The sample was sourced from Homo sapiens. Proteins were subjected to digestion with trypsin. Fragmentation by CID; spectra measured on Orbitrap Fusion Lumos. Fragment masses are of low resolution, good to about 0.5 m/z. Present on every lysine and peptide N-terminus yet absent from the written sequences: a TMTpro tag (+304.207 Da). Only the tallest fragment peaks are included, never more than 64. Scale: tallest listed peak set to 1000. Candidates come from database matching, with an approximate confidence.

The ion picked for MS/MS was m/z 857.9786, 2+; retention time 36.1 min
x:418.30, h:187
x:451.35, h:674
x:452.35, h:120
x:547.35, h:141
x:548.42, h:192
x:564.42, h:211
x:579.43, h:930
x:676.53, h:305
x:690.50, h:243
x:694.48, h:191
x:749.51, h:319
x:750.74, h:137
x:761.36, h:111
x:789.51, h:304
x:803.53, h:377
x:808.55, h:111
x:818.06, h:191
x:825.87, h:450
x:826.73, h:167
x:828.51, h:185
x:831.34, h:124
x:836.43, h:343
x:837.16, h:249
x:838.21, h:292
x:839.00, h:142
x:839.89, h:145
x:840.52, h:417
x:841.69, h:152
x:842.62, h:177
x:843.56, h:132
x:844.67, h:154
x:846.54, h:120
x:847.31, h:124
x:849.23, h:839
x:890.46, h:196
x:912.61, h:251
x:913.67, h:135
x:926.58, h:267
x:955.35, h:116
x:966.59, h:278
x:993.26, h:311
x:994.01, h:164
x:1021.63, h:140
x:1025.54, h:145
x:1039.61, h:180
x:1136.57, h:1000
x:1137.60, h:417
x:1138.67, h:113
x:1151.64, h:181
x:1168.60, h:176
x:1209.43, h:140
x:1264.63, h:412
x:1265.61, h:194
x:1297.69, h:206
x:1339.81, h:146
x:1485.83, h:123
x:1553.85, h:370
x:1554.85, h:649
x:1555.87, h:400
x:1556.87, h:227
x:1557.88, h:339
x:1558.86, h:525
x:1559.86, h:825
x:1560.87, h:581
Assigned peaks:
451.35 → y1
579.43 → y3
694.48 → y4
926.58 → y6
1039.61 → y7
1168.60 → y8
1297.69 → y9
418.30 → b1
547.35 → b2
676.53 → b3
789.51 → b4
890.46 → b5
1021.63 → b6
1136.57 → b7
1264.63 → b9
1151.64 → y8-NH3
849.23 → precursor-H2O 2+
452.35 → y1 13C
1137.60 → b7 13C
1265.61 → b9 13C
Best hit: LEELTMDGAK
How sure: 99%
Modifications: only the fixed ones
Explained intensity: 39%
Bond coverage: 8 of 9
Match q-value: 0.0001
Protein match: Nucleolar protein 56 (NOP56, O00567)
Residues: 231-240
Protein's organism: Homo sapiens
Precursor neutral mass: 1713.943 Da